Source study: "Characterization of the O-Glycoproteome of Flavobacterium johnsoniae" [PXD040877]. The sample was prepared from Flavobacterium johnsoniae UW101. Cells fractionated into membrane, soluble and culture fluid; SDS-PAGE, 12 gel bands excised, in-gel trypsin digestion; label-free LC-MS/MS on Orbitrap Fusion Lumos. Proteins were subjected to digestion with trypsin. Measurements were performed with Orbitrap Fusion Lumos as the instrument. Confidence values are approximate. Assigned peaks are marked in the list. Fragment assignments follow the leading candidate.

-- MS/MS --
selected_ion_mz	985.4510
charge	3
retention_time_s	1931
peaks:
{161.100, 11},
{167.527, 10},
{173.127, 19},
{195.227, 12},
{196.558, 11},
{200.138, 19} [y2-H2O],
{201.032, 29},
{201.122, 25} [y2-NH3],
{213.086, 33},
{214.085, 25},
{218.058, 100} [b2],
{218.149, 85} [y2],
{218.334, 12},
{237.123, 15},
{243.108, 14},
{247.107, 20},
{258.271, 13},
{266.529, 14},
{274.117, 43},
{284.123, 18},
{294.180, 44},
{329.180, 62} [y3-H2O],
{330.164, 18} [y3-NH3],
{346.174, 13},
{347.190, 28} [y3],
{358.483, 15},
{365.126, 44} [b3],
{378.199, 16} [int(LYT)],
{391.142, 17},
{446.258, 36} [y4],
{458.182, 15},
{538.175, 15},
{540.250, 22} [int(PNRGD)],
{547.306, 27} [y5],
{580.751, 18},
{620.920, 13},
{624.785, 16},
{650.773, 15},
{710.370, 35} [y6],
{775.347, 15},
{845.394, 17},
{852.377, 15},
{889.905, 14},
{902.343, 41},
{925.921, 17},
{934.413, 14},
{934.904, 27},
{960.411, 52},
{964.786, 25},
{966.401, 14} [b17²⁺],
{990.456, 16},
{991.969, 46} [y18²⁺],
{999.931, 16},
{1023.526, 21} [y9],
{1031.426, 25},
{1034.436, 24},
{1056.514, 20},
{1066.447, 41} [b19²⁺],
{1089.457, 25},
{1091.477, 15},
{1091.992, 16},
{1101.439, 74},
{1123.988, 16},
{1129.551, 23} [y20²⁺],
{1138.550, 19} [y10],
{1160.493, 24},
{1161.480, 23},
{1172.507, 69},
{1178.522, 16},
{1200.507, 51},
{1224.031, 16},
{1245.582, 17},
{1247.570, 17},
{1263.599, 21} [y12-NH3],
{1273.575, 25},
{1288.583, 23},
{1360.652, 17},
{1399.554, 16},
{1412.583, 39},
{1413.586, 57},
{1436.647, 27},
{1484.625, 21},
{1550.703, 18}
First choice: GC[Carbamidomethyl]FM[Oxidation]ANFKPNRGDYAADEALYTVEAK
Probability correct: 0.90
Modifications: carbamidomethylation on C2 and oxidation on M4; Elemental formula: C129H192N34O42S2; Explained intensity: 33%; Backbone bonds with an ion: 12 of 25; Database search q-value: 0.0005; Source protein: GldK (gldK, A5FIS8); Residues: 342-367; Species: Flavobacterium johnsoniae; Measured neutral mass: 2953.331 Da; Stretches of unproven order: G1-C2, M4-N6, F7-K8, P9-A16, E18-A19, A25-K26